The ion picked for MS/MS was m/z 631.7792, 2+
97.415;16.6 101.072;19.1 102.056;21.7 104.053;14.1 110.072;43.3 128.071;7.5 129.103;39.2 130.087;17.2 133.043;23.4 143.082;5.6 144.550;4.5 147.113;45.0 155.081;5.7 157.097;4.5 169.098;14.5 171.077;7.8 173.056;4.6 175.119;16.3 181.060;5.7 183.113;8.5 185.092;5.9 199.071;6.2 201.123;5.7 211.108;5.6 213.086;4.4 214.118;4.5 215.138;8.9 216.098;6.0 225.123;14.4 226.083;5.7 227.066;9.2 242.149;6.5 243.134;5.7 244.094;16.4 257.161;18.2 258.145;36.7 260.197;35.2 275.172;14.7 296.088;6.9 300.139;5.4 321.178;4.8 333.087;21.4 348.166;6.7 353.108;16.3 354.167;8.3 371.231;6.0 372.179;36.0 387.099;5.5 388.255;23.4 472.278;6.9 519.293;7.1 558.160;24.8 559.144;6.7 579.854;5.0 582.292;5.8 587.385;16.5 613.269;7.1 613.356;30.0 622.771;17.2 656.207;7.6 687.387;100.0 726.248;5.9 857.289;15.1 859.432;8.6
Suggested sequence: QDC(cam)GDPAMIQK
Confidence in the match: near certain, 99%
Mods: carbamidomethylation on C3; Mass error: +0.6 ppm; Organism: Mus musculus; Measured neutral mass: 1261.544 Da; Order not fixed by the main ion series: Q1-D2, G4-D5, P6-A7
Peak identities: 101.072 a1 | 104.053 imm M | 129.103 y1-H2O | 130.087 y1-NH3 | 133.043 imm C(cam) | 147.113 y1 | 169.098 int PA | 173.056 int GD | 185.092 int DP-CO | 213.086 int DP | 216.098 a2 | 226.083 b2-H2O | 227.066 b2-NH3 | 242.149 int IQ | 244.094 b2 | 257.161 y2-H2O | 258.145 y2-NH3 | 275.172 y2 | 300.139 int PAM | 333.087 int DC(cam)G | 371.231 y3-NH3 | 387.099 b3-NH3 | 388.255 y3 | 519.293 y4 | 558.160 b5-H2O | 559.144 b5-NH3 | 622.771 p-H2O++ | 656.207 b6-NH3 | 687.387 y6 | 726.248 b7-H2O | 857.289 b8-H2O | 859.432 y8

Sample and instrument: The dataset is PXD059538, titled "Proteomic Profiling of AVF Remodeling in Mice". The sample originates from Mus musculus. Sample conditions: material: inferior vena cava tissue; time: postoperative day 7. The proteins were cleaved with trypsin. Instrument | Q Exactive HF.